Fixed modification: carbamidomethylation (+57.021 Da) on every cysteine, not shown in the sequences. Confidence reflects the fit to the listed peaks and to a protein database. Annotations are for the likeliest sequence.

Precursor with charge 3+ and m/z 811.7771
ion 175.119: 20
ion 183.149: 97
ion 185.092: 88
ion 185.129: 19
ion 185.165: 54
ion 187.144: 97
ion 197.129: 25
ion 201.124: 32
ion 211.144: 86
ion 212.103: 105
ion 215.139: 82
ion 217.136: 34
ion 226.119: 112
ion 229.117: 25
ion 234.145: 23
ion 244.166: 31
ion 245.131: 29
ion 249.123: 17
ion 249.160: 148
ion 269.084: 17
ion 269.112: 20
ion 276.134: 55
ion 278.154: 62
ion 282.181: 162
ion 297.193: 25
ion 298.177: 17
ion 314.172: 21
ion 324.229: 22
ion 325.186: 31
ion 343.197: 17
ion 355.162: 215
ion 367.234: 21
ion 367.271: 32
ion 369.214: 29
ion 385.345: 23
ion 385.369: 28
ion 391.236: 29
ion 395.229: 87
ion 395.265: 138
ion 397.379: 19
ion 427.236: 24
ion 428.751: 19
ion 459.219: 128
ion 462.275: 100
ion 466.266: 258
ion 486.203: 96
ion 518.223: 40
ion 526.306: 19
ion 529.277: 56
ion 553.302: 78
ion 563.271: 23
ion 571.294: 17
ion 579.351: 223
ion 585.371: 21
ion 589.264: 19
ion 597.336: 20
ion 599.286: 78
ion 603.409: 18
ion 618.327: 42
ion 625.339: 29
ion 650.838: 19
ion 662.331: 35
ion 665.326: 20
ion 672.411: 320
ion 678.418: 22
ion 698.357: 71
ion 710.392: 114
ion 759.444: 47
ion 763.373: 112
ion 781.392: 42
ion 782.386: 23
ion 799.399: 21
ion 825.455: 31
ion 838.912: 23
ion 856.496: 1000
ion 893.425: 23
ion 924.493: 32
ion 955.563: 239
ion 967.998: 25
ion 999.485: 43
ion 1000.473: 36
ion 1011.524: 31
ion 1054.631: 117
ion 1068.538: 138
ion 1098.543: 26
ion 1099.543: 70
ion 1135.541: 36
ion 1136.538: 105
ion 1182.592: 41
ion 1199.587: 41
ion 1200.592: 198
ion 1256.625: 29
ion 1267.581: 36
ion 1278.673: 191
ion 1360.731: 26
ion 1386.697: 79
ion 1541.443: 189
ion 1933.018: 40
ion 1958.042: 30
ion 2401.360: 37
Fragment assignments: 278.15 [y_2], 391.24 [y_3], 462.28 [y_4], 672.41 [y_6], 759.44 [y_7], 856.50 [y_8], 428.75 [y_8^2], 955.56 [y_9], 1054.63 [y_10], 343.20 [b_4], 618.33 [b_7], 781.39 [b_8], 1135.54 [b_11], 212.10 [b_3-H2O], 325.19 [b_4-H2O], 529.28 [b_6-H2O], 763.37 [b_8-H2O], 276.13 [int(GFA)], 282.18 [int(PIA)], 298.18 [int(SPI)], 355.16 [int(PQE)], 369.21 [int(SPIA)], 395.23 [int(PSPI)], 395.27 [int(PIAI)], 466.27 [int(PSPIA)], 486.20 [int(PQEM)], 518.22 [int(YPQE)], 526.31 [int(PIAIM)], 579.35 [int(PSPIAI)], 599.29 [int(PQEML)], 698.36 [int(PQEMLV)]
Peptide matches:
1. GATLGFAYPQEMLVVPSPIAIMK, probable
PTMs: none; Elemental formula: C113H181N25O30S2; Calculated monoisotopic mass: 2432.2848 Da; Mass error: +10.1 ppm; Precursor neutral mass: 2432.309 Da; Order not fixed by the main ion series: G1-L4, G5-A7, P9-E11, M12-L13, P18-I19, M22-K23

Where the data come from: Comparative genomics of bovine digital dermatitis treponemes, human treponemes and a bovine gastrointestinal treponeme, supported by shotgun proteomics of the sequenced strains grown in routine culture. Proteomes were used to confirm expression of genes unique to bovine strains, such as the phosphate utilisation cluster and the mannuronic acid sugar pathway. Sample details: organism: Treponema phagedenis; material: cell pellet. Proteolysis: trypsin. Instrument | Q Exactive.